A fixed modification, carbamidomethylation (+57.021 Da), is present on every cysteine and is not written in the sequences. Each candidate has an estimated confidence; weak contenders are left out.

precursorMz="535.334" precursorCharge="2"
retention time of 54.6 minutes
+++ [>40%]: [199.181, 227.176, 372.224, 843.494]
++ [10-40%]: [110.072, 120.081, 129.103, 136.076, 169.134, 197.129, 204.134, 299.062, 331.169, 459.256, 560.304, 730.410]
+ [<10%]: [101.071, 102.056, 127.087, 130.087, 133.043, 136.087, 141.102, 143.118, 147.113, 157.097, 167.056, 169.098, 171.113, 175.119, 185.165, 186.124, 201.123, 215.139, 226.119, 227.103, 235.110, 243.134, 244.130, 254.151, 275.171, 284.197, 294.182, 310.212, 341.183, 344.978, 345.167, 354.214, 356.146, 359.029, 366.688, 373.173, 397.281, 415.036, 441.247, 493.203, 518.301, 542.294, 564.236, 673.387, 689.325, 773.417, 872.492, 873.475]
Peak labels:
y1: 147.11
y2: 204.13
y3: 275.17
y4: 372.22
y5: 459.26
y6: 560.30
y7: 673.39
y8: 730.41
y9: 843.49
b2: 227.18
b4: 397.28
y1-H2O: 129.10
y1-NH3: 130.09
y2-H2O: 186.12
y4-H2O: 354.21
y5-H2O: 441.25
y6-H2O: 542.29
a2: 199.18
internal-PA-CO: 141.10
internal-LG-CO: 143.12
internal-PA: 169.10
internal-LG: 171.11
internal-IT-H2O: 197.13
internal-IT: 215.14
internal-PAG: 226.12
internal-ILG: 284.20
Best hit: LILGITSPAGK
Match confidence: secure
Molecular formula: C49H88N12O14
Calculated mass: 1068.6543 Da
Share of listed intensity explained: 66%
Taxon: Homo sapiens
Order taken from the database: none

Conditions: Source species: Homo sapiens. Experimental condition: material: liver tissue; method: LC-MS/MS, Q Exactive HF. The peptide ions were fragmented by HCD.